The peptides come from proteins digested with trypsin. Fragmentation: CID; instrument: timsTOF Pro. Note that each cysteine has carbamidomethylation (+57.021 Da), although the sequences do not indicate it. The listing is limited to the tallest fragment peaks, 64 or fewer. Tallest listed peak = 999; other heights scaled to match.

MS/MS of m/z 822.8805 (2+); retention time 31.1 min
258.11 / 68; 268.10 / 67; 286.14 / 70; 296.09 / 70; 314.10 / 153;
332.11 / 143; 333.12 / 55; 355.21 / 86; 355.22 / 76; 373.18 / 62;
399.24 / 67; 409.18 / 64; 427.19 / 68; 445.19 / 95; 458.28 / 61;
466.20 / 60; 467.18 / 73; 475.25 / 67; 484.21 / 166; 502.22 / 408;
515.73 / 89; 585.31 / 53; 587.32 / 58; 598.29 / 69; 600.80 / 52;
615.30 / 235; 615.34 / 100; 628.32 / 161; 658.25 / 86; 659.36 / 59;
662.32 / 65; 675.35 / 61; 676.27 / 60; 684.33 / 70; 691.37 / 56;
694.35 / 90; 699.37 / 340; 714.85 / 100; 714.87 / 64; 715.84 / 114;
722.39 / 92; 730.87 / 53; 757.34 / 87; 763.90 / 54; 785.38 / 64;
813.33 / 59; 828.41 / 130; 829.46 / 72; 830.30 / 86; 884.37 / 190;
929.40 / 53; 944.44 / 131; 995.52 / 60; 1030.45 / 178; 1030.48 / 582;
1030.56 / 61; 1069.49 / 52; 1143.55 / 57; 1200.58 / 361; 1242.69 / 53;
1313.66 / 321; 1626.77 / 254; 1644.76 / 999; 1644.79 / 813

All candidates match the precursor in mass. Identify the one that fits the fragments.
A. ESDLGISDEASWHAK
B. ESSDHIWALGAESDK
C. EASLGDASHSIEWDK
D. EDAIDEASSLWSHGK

Selected: A, ESDLGISDEASWHAK.

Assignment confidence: very strong
Peaks accounted for:
  355.21 y3
  628.32 y5
  699.37 y6
  828.41 y7
  1030.45 y9
  515.73 y9 2+
  1143.55 y10
  1200.58 y11
  600.80 y11 2+
  1313.66 y12
  714.85 y13 2+
  332.11 b3
  445.19 b4
  502.22 b5
  615.30 b6
  314.10 b3-H2O
  427.19 b4-H2O
  484.21 b5-H2O
  684.33 b7-H2O
  1644.76 prec
  286.14 int(DLG)